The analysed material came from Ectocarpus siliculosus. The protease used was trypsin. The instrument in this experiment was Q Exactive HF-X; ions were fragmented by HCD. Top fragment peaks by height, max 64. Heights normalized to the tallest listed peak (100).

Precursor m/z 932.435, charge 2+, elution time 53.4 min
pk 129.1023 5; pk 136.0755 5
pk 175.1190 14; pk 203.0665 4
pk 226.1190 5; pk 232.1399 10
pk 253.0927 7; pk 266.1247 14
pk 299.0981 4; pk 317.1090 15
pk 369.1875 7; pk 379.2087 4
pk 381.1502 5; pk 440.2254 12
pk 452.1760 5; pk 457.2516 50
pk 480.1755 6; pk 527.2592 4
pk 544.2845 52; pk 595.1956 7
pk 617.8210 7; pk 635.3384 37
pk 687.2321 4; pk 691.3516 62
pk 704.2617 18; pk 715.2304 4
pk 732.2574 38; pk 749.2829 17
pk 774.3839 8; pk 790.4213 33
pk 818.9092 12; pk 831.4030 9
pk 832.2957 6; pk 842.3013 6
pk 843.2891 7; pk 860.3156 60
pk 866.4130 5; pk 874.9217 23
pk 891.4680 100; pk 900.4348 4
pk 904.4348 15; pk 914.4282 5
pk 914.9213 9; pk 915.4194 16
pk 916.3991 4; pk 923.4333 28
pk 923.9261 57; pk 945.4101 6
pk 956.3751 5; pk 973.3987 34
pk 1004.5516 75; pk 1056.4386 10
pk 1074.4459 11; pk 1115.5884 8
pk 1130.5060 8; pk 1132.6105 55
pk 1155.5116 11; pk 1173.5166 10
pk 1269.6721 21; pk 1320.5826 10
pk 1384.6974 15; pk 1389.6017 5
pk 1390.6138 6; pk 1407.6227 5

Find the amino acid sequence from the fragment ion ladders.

The precursor m/z of 932.435 at charge 2+ translates to a neutral mass of 1862.855 Da.

y-ion series, C-terminus onward, starting at 19.018 (water plus a proton):
y1 175.1190: +156.1012 = R
y2 232.1399: +57.0209 = G
y4 457.2516: +225.1117 = a gap consistent with P + Q
y5 544.2845: +87.0329 = S
y6 691.3516: +147.0671 = F
y7 790.4213: +99.0697 = V
y8 891.4680: +101.0467 = T
y9 1004.5516: +113.0836 = L/I
y10 1132.6105: +128.0589 = Q
y11 1269.6721: +137.0616 = H
y12 1384.6974: +115.0253 = D
From the last y ion to the whole peptide (MH+): 479.17 = a stretch of undetermined residues

b ladder as read from the N-terminus, with a proton (1.007) as the base:
b2 203.0665: +202.0592 = a gap consistent with A + M, or D + S
b3 317.1090: +114.0425 = N
b4 480.1755: +163.0665 = Y
b5 595.1956: +115.0201 = D
b6 732.2574: +137.0618 = H
b7 860.3156: +128.0582 = Q
b8 973.3987: +113.0831 = L/I
b9 1074.4459: +101.0472 = T
b10 1173.5166: +99.0707 = V
b11 1320.5826: +147.0660 = F
b12 1407.6227: +87.0401 = S

These singly charged ions give only part of the sequence: <202.0592>NYDHQLTVFS<225.1117>GR. I and L are not distinguished.

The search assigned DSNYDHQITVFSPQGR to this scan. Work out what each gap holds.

DS weighs 202.059, for the gap of 202.0592.
PQ weighs 225.111, for the gap of 225.1117.
Calculated mass 1862.855 Da; observed 1862.855 Da.

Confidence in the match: 0.99
Fragment assignments: 891.4680: y8, 1004.5516: y9, 691.3516: y6, 860.3156: b7, 923.9261: prec-NH3^2, 1132.6105: y10, 544.2845: y5, 457.2516: y4, 732.2574: b6, 635.3384: y11^2, 973.3987: b8, 790.4213: y7, 923.4333: prec-H2O^2, 874.9217: y15^2, 1269.6721: y11, 704.2617: a6, 1384.6974: y12, 317.1090: b3, 266.1247: int. HQ, 175.1190: y1, 440.2254: y4-NH3, 1155.5116: b10-H2O, 1074.4459: b9, 1320.5826: b11, 1173.5166: b10, 1056.4386: b9-H2O, 232.1399: y2, 831.4030: y14^2, 1115.5884: y10-NH3, 774.3839: y13^2, 595.1956: b5, 843.2891: b7-NH3, 253.0927: int. DH, 480.1755: b4, 1390.6138: b12-H2O isotope, 842.3013: b7-H2O, 945.4101: a8, 381.1502: int. DHQ, 226.1190: int. PQ, 866.4130: y15-NH3^2, 136.0755: immonium Y, 1407.6227: b12, 452.1760: a4, 956.3751: b8-NH3, 1389.6017: b12-H2O, 203.0665: b2, 715.2304: b6-NH3, 527.2592: y5-NH3, 299.0981: b3-H2O, 379.2087: int. HQI